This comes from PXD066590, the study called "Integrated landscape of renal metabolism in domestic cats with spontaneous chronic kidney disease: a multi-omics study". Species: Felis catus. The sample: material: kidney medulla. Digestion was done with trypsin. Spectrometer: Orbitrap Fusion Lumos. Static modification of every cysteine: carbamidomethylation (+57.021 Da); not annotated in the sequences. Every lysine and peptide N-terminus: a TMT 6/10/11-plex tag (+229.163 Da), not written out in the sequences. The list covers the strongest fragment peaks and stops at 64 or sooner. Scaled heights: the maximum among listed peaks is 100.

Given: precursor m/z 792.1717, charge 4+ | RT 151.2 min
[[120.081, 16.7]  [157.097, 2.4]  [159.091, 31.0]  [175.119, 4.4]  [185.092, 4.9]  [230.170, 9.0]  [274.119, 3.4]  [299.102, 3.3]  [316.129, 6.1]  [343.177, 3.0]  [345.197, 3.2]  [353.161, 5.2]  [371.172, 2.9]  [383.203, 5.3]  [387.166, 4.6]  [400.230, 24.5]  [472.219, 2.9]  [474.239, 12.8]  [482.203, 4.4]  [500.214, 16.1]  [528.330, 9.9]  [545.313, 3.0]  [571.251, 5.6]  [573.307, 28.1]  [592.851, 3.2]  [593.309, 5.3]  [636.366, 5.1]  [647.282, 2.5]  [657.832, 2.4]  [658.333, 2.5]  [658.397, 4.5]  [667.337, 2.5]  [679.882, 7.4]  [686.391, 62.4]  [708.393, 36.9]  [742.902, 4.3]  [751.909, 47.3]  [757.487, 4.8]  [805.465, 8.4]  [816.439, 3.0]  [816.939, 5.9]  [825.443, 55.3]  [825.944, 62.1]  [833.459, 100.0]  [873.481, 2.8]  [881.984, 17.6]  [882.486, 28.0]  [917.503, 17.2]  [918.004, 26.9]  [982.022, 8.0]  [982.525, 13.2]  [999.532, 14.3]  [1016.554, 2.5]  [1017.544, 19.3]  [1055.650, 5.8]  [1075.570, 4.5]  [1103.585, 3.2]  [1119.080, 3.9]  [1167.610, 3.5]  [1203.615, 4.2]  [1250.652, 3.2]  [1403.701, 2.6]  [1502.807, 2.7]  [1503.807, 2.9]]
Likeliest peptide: DEVLFPSWEALFSGSSEGQLKPGAR (confidence 0.99)
Chemical formula: C138[13C]8H223N33[15N]2O43
Calculated monoisotopic mass: 3164.6548 Da
Precursor error: +0.9 ppm
Matched intensity: 94%
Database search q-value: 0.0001
Protein match: Thrombospondin-like N-terminal domain-containing protein (COL18A1, A0ABI7ZPG2)
Protein's organism: Felis catus
Assignments: {"imm. F": 120.081, "int PS-CO": 157.097, "imm. W": 159.091, "y1": 175.119, "int PS": 185.092, "tag ion": 230.170, "int SW": 274.119, "int WE": 316.129, "b1": 345.197, "int PSW-H2O": 353.161, "int PSW": 371.172, "y4-NH3": 383.203, "int WEA": 387.166, "y4": 400.230, "b2": 474.239, "int PSWE": 500.214, "y8++": 528.330, "a3": 545.313, "int PSWEA": 571.251, "b3": 573.307, "y9++": 592.851, "y10++": 636.366, "a4": 658.397, "y11++": 679.882, "b4": 686.391, "y12++": 708.393, "y13-H2O++": 742.902, "y13++": 751.909, "y5": 757.487, "a5": 805.465, "y14-H2O++": 816.439, "y14-H2O++ iso1": 816.939, "y14++": 825.443, "y14++ iso1": 825.944, "b5": 833.459, "y15++": 881.984, "y15++ iso1": 882.486, "y16++": 917.503, "y16++ iso1": 918.004, "y17++": 982.022, "y17++ iso1": 982.525, "b7-H2O": 999.532, "b7": 1017.544, "y8": 1055.650, "b8": 1203.615, "b10": 1403.701, "y13": 1502.807, "y13 iso1": 1503.807}